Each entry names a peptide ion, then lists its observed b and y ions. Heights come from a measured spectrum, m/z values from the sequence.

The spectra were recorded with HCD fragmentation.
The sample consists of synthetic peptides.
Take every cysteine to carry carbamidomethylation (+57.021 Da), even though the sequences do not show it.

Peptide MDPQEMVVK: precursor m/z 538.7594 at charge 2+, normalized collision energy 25
147.113 <2> y1+
246.181 <1> y2+
247.075 <13> b2+
415.726 <100> y7++
473.239 <4> y8++
605.333 <2> y5+
733.391 <2> y6+
830.444 <24> y7+
945.471 <4> y8+

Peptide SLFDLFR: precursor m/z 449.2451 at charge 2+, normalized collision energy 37
175.119 <46> y1+
201.123 <26> b2+
322.187 <14> y2+
348.192 <2> b3+
435.271 <100> y3+
550.298 <54> y4+
697.367 <90> y5+
810.451 <2> y6+

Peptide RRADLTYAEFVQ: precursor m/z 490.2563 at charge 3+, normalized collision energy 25
147.076 <36> y1+
246.145 <6> y2+
438.738 <1> b7++
474.257 <3> b8++
499.274 <2> b4+
538.778 <46> b9++
612.312 <100> b10++
661.846 <69> b11++
1223.617 <2> b10+